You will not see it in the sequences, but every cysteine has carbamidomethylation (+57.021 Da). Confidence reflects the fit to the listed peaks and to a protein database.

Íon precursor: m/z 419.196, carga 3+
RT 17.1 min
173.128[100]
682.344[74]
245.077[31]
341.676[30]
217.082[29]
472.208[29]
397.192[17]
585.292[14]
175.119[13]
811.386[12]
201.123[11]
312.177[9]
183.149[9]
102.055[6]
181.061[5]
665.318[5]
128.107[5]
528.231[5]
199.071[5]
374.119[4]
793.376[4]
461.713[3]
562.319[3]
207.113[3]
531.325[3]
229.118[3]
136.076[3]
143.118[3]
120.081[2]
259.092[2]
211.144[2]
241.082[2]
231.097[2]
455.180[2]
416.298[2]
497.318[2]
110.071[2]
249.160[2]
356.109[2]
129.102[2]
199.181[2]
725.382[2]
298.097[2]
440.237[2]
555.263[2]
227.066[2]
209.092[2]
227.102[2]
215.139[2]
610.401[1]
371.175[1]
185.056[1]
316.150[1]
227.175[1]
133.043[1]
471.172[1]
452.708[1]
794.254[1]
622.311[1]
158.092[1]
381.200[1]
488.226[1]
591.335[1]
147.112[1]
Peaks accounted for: 175.12 [y1 +R], 312.18 [y2 +H], 472.21 [y3 +C], 585.29 [y4 +I], 682.34 [y5 +P], 341.68 [y5(2+)], 811.39 [y6 +E], 528.23 [y8(2+) +DE], 201.12 [b2 +SL], 316.15 [b3 +D], 158.09 [y1-NH3], 455.18 [y3-NH3], 665.32 [y5-NH3], 793.38 [y6-H2O], 397.19 [y6-H2O(2+)], 461.71 [y7-H2O(2+)], 173.13 [a2], 183.15 [internal-PI-CO], 209.09 [internal-EP-H2O], 211.14 [internal-PI], 217.08 [internal-DE-CO], 227.07 [internal-DE-H2O], 227.10 [internal-EP], 229.12 [internal-LD], 231.10 [internal-EE-CO], 241.08 [internal-EE-H2O], 245.08 [internal-DE], 259.09 [internal-EE], 298.10 [internal-CH], 356.11 [internal-DEE-H2O], 371.18 [internal-PIC], 374.12 [internal-DEE], 471.17 [internal-DEEP], 102.06 [imm E], 110.07 [imm H], 133.04 [imm C(cam)]
Top candidate: SLDEEPICHR (prob. 99%)
Theoretical neutral mass: 1254.5663 Da
Intensity explained: 88%
Cleavages seen: 8 of 9
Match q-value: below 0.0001
Protein match: Protein phosphatase 1 regulatory subunit 12B (PPP1R12B, O60237)
Protein's organism: Homo sapiens
Residues whose order the peaks leave open: S1-L2

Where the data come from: Sample species: Homo sapiens. Proteins were subjected to digestion with trypsin. Tandem mass spectra were obtained on Q Exactive by means of HCD fragmentation.